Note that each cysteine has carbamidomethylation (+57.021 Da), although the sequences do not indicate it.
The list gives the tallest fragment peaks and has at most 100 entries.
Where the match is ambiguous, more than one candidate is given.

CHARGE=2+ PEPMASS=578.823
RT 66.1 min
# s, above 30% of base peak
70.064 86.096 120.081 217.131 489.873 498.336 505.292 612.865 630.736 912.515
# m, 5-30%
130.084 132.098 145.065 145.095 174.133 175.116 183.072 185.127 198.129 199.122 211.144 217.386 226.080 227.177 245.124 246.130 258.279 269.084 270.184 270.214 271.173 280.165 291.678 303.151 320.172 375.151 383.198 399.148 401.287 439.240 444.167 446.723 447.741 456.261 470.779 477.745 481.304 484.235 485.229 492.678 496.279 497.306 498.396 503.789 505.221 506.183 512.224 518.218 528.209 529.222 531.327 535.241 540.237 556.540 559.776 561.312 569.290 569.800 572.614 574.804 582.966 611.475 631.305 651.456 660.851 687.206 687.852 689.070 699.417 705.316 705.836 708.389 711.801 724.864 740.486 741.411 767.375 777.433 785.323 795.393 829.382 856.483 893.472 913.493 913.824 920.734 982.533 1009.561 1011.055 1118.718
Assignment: FPGDEIPIIR, almost certain, 98%
Mods: none | Monoisotopic mass: 1155.6288 Da | Matched intensity: 31% | Cleavages seen: 5 of 9 | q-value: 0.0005 | Residues whose order the peaks leave open: G3-I6
Annotation:
  505.292 y9 2+
  498.336 y4
  217.131 a2
  86.096 imm(L/I)
  912.515 y8
  70.064 imm(P)
  120.081 imm(F)
  399.148 internal-PGDE
  271.173 y2-NH3
  528.209 b5-H2O
  496.279 y9-H2O 2+
  175.116 y1
  245.124 b2
  401.287 y3
  481.304 y4-NH3
  1009.561 y9
  982.533 b9

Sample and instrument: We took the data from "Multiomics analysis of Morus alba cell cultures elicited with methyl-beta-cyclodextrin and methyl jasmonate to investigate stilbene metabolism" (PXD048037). Species: Morus alba. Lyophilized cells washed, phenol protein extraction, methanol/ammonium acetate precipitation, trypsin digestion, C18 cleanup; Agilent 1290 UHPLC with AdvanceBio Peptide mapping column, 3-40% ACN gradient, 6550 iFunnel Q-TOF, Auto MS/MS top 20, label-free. Sample conditions: material: suspension culture cells; extract: total protein, phenol extraction, tryptic digest; time: 24 h. For digestion, trypsin was used. Peptides were fragmented with CID and the spectra were recorded on 6550 iFunnel Q-TOF LC/MS.